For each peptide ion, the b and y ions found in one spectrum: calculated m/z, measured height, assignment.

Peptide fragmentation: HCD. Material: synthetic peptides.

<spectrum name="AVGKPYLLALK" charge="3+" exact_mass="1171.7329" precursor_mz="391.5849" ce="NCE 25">
<peak_mz>817.518 409.263 501.821 171.113 444.318 551.355 331.234 147.113 260.197 557.402 616.345 720.465 729.429 473.310 222.663 842.513</peak_mz>
<rel>100 68 29 21 20 20 15 13 9 9 9 7 6 5 2 2</rel>
<ann>"y7" "y7 2+" "y9 2+" "b2" "y4" "y10 2+" "y3" "y1" "y2" "y5" "b6" "y6" "b7" "y8 2+" "y4 2+" "b8"</ann>
</spectrum>

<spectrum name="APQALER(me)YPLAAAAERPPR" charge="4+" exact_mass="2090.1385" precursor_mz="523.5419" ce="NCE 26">
<peak_mz>641.690 599.004 575.325 674.041 574.830 537.630 169.097 469.762 383.556 494.616 526.304 297.156 368.193 472.253 656.362 390.722 434.243 263.166 481.277</peak_mz>
<rel>100 74 30 18 15 12 8 6 4 4 4 3 3 3 3 2 2 1 1</rel>
<ann>"y17 3+" "y16 3+" "y15 3+" "y18 3+" "y11 2+" "y14 3+" "b2" "y9 2+" "y11 3+" "y13 3+" "y10 2+" "b3" "b4" "b8 2+" "y12 2+" "b7 2+" "y8 2+" "y4 2+" "b5"</ann>
</spectrum>

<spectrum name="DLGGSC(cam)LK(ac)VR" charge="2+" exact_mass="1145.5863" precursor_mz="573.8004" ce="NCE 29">
<peak_mz>918.483 229.118 717.408 861.461 444.293 557.377 804.440 274.187 175.119 286.140 459.745 359.207 402.723 343.161 516.287 430.193 431.234</peak_mz>
<rel>100 25 23 22 21 19 18 12 11 7 7 6 6 5 3 2 2</rel>
<ann>"y8" "b2" "y5" "y7" "y3" "y4" "y6" "y2" "y1" "b3" "y8 2+" "y5 2+" "y6 2+" "b4" "y9 2+" "b5" "y7 2+"</ann>
</spectrum>

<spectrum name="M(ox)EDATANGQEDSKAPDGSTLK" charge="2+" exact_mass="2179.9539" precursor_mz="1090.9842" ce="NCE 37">
<peak_mz>717.378 788.415 392.112 505.298 277.085 1003.542 463.149 260.197 361.245 147.113 448.277 620.325 1247.611 1432.691 1617.771 1118.569 564.197 1546.734</peak_mz>
<rel>100 50 45 45 28 21 14 13 13 12 10 8 8 8 7 6 5 5</rel>
<ann>"y7" "y8" "b3" "y5" "b2" "y10" "b4" "y2" "y3" "y1" "y4" "y6" "y12" "y14" "y16" "y11" "b5" "y15"</ann>
</spectrum>

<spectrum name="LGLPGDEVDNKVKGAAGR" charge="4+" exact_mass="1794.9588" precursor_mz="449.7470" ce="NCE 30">
<peak_mz>504.930 508.286 708.365 557.820 431.236 559.331 756.892 450.772 679.855 622.341 171.113 658.399 284.197 303.178 682.341 175.119 1015.564 232.140 280.169 374.215 438.271 542.625 553.298 329.703 900.537</peak_mz>
<rel>100 63 42 30 29 21 18 17 14 11 10 9 5 5 5 4 4 3 3 3 3 3 3 2 2</rel>
<ann>"y15 3+" "y10 2+" "y14 2+" "y11 2+" "y5" "y6" "y15 2+" "y9 2+" "y13 2+" "y12 2+" "b2" "y7" "b3" "y3" "b7" "y1" "y10" "y2" "y6 2+" "y4" "b5" "y16 3+" "b6" "y7 2+" "y9"</ann>
</spectrum>

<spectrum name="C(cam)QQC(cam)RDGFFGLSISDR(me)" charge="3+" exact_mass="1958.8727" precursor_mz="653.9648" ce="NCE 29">
<peak_mz>591.310 761.415 836.399 908.484 504.278 628.750 391.194 704.394 772.370 1052.404 189.135 289.096 453.171 905.335 526.705 600.240 900.428 1256.494 1112.573 424.661 685.292 304.162 367.147</peak_mz>
<rel>100 86 46 31 26 24 22 22 22 20 19 16 15 14 13 10 9 9 8 4 4 2 2</rel>
<ann>"y5" "y7" "y14 2+" "y8" "y4" "b10 2+" "y3" "y6" "y13 2+" "b8" "y1" "b2" "b7 2+" "b7" "b8 2+" "b9 2+" "y15 2+" "b10" "y10" "b6 2+" "b11 2+" "y2" "b5 2+"</ann>
</spectrum>

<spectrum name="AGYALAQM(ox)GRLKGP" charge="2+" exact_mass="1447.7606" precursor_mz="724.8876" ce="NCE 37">
<peak_mz>292.129 363.166 973.525 627.394 173.092 902.488 1086.609 774.429 116.071 476.250 301.187 487.266 543.808 547.287 1157.646 129.066 579.327 414.271 451.747 570.372 1035.504 1148.588 1276.683</peak_mz>
<rel>100 47 36 23 21 16 15 13 12 12 11 4 4 4 4 3 3 2 2 2 2 2 1</rel>
<ann>"b3" "b4" "y9" "y6" "y2" "y8" "y10" "y7" "y1" "b5" "y3" "y9 2+" "y10 2+" "b6" "y11" "b2" "y11 2+" "y4" "y8 2+" "y5" "b10" "b11" "b12"</ann>
</spectrum>

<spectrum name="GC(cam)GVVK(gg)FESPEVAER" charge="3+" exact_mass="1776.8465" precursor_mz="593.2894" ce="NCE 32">
<peak_mz>700.362 787.394 1063.505 916.437 350.685 474.267 603.310 218.059 275.081 375.199 653.325 175.119 374.149 702.859 715.356 394.201 1305.643 304.162 473.218 588.279 862.424 991.467 780.904 1078.499</peak_mz>
<rel>100 66 65 49 40 37 32 30 28 21 19 17 15 8 8 7 7 4 4 4 4 3 2 2</rel>
<ann>"y6" "y7" "y9" "y8" "y6 2+" "y4" "y5" "b2" "b3" "y3" "y10 2+" "y1" "b4" "y11 2+" "b6" "y7 2+" "y10" "y2" "b5" "b10 2+" "b7" "b8" "y13 2+" "b9"</ann>
</spectrum>

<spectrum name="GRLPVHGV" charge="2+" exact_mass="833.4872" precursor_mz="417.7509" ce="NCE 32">
<peak_mz>523.335 330.701 312.167 359.211 327.214 175.108 214.130 660.394 118.086 424.267 508.288 411.235 621.372</peak_mz>
<rel>100 21 18 12 9 6 6 6 4 4 3 1 1</rel>
<ann>"b5" "b6 2+" "y3" "b7 2+" "b3" "y2" "b2" "b6" "y1" "b4" "y5" "y4" "y6"</ann>
</spectrum>

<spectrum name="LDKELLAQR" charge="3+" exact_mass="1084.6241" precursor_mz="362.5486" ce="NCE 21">
<peak_mz>374.215 486.777 599.340 303.178 429.264 486.256 729.425 175.119 187.611 244.153 712.424 229.118 300.174 356.716</peak_mz>
<rel>100 51 34 20 12 12 11 6 6 5 5 4 3 2</rel>
<ann>"y3" "y8 2+" "b5" "y2" "y7 2+" "b4" "y6" "y1" "y3 2+" "y4 2+" "b6" "b2" "b5 2+" "b6 2+"</ann>
</spectrum>

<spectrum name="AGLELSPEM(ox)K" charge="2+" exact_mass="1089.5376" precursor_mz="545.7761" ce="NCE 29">
<peak_mz>607.276 520.244 720.360 849.402 242.150 371.193 147.113 294.148 962.486 484.277 571.309 1019.508 129.066</peak_mz>
<rel>100 93 83 55 50 29 23 21 15 5 5 4 3</rel>
<ann>"y5" "y4" "y6" "y7" "b3" "b4" "y1" "y2" "y8" "b5" "b6" "y9" "b2"</ann>
</spectrum>

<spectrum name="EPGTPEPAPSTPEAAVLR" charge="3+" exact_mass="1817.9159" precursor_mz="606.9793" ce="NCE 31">
<peak_mz>755.441 378.224 529.346 658.388 227.103 458.309 1040.573 943.521 520.790 175.119 856.489 387.271 428.748 288.203 284.124 482.225 604.835 768.407 385.172</peak_mz>
<rel>100 74 41 28 16 14 14 10 9 8 8 6 6 4 2 2 2 2 1</rel>
<ann>"y7" "y7 2+" "y5" "y6" "b2" "y4" "y10" "y9" "y10 2+" "y1" "y8" "y3" "y8 2+" "y2" "b3" "b5" "y12 2+" "y15 2+" "b4"</ann>
</spectrum>

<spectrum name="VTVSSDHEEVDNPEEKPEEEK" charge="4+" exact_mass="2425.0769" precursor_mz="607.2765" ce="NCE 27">
<peak_mz>742.661 776.343 709.638 201.123 614.788 557.767 631.293 276.155 680.627 1063.953 888.431 613.274 759.388 850.878 1114.526 147.113 651.617 672.302 721.836 786.357 976.921 1020.437 380.198 405.198 444.719 919.408 1017.474</peak_mz>
<rel>100 49 46 25 12 11 10 7 7 6 4 3 3 3 3 2 2 2 2 2 2 2 1 1 1 1 1</rel>
<ann>"y19 3+" "y20 3+" "y18 3+" "b2" "y10 2+" "y9 2+" "y5" "y2" "y17 3+" "y18 2+" "y7" "y15 3+" "y6" "y14 2+" "y9" "y1" "y16 3+" "y11 2+" "y12 2+" "y13 2+" "y16 2+" "y17 2+" "y6 2+" "y3" "y7 2+" "y15 2+" "y8"</ann>
</spectrum>

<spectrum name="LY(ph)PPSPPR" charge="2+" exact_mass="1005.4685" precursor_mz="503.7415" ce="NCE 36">
<peak_mz>553.309 325.685 650.362 277.158 357.121 369.224 456.257 175.119 893.392 272.172</peak_mz>
<rel>100 95 92 53 29 27 23 7 6 3</rel>
<ann>"y5" "y6 2+" "y6" "y5 2+" "b2" "y3" "y4" "y1" "y7" "y2"</ann>
</spectrum>